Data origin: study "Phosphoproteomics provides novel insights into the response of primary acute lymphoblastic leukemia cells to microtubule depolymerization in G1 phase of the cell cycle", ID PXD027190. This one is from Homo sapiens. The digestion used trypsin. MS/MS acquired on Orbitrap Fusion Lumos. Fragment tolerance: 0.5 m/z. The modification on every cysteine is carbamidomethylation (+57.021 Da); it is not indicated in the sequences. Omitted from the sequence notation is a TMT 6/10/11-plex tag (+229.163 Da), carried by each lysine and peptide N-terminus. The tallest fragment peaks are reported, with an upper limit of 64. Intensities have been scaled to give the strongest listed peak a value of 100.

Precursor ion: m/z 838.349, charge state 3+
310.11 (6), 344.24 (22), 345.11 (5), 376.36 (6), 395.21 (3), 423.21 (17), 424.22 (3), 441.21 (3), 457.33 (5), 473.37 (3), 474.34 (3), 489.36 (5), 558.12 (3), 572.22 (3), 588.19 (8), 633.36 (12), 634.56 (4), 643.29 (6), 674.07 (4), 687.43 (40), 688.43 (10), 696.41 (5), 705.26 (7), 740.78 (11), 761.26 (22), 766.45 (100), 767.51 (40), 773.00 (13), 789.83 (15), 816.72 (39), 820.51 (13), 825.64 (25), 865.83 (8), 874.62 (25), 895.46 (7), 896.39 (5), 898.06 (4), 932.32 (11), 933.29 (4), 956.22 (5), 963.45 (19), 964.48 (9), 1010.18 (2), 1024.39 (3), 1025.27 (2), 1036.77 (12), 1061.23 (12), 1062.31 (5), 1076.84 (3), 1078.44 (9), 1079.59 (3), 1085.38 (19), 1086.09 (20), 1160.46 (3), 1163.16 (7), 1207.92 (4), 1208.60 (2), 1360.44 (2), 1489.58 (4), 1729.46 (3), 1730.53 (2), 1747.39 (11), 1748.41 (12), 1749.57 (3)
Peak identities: 344.24 [y3]; 457.33 [y4]; 572.22 [y5]; 588.19 [b3]; 687.43 [b4]; 688.43 [b4 M+1]; 696.41 [b10-H3PO4 2+]; 761.26 [b11-H3PO4 2+]; 766.45 [y7]; 767.51 [y7 M+1]; 816.72 [b5]; 825.64 [b12-H3PO4 2+]; 874.62 [b12 2+]; 895.46 [y8]; 963.45 [b6]; 964.48 [b6 M+1]; 1024.39 [y9]; 1036.77 [b16-H3PO4 2+]; 1078.44 [b7]; 1079.59 [b7 M+1]; 1085.38 [b16 2+ or b17-H3PO4 2+]; 1360.44 [b9]; 1489.58 [b10]
Leading candidate: DENVEFDS[Phospho]DEEEPPDLPLD
Match confidence: 99%
Intensity explained: 61%
Backbone bonds with an ion: 12 of 18
Protein match: Sodium channel modifier 1 (SCNM1, Q9BWG6)
Protein positions: 212-230
Species: Homo sapiens
Order taken from the database: D1-N3, S8-D9, P17-D19